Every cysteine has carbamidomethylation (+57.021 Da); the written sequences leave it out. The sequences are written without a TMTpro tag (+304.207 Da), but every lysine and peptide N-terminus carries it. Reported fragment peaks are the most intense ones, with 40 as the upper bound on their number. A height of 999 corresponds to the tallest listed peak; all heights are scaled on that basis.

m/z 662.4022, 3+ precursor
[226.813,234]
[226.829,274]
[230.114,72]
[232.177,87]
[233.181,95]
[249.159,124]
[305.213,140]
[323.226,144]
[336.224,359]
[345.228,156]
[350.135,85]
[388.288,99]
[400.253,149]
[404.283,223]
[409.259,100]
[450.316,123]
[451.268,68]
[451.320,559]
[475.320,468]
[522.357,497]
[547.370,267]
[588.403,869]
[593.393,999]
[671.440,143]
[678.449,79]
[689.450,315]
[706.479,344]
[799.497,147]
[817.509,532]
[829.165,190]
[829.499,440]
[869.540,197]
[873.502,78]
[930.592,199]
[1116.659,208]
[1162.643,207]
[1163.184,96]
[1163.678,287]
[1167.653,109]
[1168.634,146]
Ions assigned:
y1 +K	451.320
y2 +A	522.357
y3 +A	593.393
y4 +I	706.479
y5 +Y	869.540
b1 +V	404.283
b2 +A	475.320
b3 +I	588.403
b4 +T	689.450
b5 +Q	817.509
b6 +L	930.592
b8 +N(deam)A	1116.659
y4-NH3++	345.228
b4-H2O	671.440
b5-H2O	799.497
internal TQ	230.114
internal N(deam)AY	350.135
tag ion	305.213
ID: VAITQLN(deam)AYIAAK, 95%
Formula: C79[13C]14H155N17[15N]4O25
Theoretical neutral mass: 1984.1854 Da
Precursor mass error: -0.3 ppm
Share of listed intensity explained: 62%
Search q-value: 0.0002
Source protein: Glycine--tRNA ligase (glyQS, Q6MNT9)
Protein positions: 428-440
Protein's organism: Bdellovibrio bacteriovorus

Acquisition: Proteins were cut into peptides with trypsin. What were the spectra measured on? Orbitrap Fusion Lumos.